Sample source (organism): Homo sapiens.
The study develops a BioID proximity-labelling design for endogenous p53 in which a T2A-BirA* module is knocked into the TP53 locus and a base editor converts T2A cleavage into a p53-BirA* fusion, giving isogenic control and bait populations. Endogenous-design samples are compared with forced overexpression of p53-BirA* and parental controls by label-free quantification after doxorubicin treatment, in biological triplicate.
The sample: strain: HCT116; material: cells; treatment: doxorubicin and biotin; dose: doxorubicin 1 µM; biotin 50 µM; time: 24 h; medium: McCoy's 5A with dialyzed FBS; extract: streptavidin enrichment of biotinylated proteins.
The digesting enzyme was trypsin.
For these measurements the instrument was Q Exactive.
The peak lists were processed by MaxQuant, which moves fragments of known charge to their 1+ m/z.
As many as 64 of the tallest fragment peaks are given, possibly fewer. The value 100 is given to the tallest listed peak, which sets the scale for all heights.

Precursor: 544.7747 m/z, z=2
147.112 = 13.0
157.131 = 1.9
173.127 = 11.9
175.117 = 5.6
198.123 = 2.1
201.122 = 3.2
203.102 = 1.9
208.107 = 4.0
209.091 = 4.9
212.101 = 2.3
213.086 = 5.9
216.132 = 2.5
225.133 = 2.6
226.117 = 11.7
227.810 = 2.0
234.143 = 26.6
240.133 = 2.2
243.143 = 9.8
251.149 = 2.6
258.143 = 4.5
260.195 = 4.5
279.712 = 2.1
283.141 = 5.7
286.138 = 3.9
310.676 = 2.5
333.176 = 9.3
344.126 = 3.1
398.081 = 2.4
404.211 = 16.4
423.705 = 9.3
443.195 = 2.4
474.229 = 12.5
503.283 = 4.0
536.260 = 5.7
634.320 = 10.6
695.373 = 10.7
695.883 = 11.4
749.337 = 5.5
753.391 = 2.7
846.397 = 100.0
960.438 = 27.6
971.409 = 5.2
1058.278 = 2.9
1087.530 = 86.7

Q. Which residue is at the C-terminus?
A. The residue is lysine (K).

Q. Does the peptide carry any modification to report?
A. None to report.

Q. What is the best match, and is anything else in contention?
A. KNPDMVAGEK [0.99]

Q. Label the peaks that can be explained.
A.
147.11	y1
212.10	int. NP
213.09	int. PD
225.13	b2-H2O
226.12	b2-NH3
243.14	b2
258.14	y2-H2O
333.18	y3
344.13	int. PDM
404.21	y4
423.71	y8 2+
443.20	int. PDMV
503.28	y5
536.26	prec-NH3 2+
634.32	y6
749.34	y7
846.40	y8
960.44	y9

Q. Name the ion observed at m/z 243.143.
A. m/z 243.143 is b2: the first 2 residues (KN), charge 1+.